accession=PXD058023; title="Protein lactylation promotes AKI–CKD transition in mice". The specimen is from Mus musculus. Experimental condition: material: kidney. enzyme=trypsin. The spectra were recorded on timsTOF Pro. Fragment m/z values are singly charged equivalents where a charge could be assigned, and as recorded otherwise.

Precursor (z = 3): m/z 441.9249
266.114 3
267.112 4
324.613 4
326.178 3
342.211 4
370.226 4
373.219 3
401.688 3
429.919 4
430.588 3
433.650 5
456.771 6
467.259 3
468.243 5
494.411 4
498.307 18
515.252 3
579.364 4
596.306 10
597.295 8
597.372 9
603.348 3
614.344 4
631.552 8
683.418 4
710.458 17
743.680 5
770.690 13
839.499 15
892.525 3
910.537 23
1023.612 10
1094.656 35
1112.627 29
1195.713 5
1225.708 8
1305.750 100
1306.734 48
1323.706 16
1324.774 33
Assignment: QTALAELVK[+86.0368]HK, probability 0.90
Theoretical neutral mass: 1322.7558 Da
Intensity explained: 34%
Bond coverage: 8 of 10
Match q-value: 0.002
Source protein: Albumin (Alb, P07724)
Residues whose order the peaks leave open: K9-K11
Ions assigned: {"b5-H2O": 467.259, "b5-NH3": 468.243, "y3": 498.307, "y4-H2O": 579.364, "b6-H2O": 596.306, "b6-NH3": 597.295, "y4": 597.372, "y5": 710.458, "y6": 839.499, "y7-H2O": 892.525, "y7": 910.537, "y8": 1023.612, "y9": 1094.656, "y10": 1195.713}